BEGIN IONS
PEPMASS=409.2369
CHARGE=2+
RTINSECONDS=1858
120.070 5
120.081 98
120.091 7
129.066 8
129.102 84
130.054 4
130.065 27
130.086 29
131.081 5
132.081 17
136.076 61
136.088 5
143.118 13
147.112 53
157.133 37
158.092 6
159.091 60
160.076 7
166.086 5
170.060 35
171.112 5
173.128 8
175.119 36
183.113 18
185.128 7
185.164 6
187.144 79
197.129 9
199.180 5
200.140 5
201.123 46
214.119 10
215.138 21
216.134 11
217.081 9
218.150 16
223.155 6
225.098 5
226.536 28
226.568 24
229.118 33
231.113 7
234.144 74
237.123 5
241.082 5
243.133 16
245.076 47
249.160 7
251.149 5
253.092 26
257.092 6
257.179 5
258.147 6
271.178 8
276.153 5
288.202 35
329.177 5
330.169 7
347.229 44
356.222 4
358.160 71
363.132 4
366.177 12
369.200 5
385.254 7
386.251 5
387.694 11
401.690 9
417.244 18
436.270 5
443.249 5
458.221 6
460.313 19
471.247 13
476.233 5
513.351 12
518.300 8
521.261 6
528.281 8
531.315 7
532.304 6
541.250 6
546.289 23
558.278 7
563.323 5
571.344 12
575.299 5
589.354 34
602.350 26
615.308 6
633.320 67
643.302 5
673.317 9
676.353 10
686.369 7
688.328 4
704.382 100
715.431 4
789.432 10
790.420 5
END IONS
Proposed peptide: LDEIISK
Confidence: tentative, 45%
Competing matches: LDEILSK, tentative, 45%; IDEIISK, doubtful, 5%
What each peak is, assuming the first: 129.102 y1-H2O | 130.086 y1-NH3 | 147.112 y1 | 201.123 a2 | 216.134 y2-H2O | 229.118 b2 | 234.144 y2 | 330.169 a3 | 347.229 y3 | 358.160 b3 | 443.249 a4 | 460.313 y4 | 471.247 b4 | 571.344 y5-H2O | 589.354 y5 | 686.369 y6-H2O | 704.382 y6
Likely interfering peptide: ALDHLTVEEAK (3+, m/z 409.22): 185.128 b2 | 218.150 y2 | 476.233 y4 | 575.299 y5 | 676.353 y6 | 789.432 y7

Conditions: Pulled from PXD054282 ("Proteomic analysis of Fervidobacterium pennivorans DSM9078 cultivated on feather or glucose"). The sample is from Fervidobacterium pennivorans DSM 9078. Sample details: strain: DSM 9078; genome: CP003260. Digestion: trypsin. The mass spectrometer was Orbitrap Exploris 480.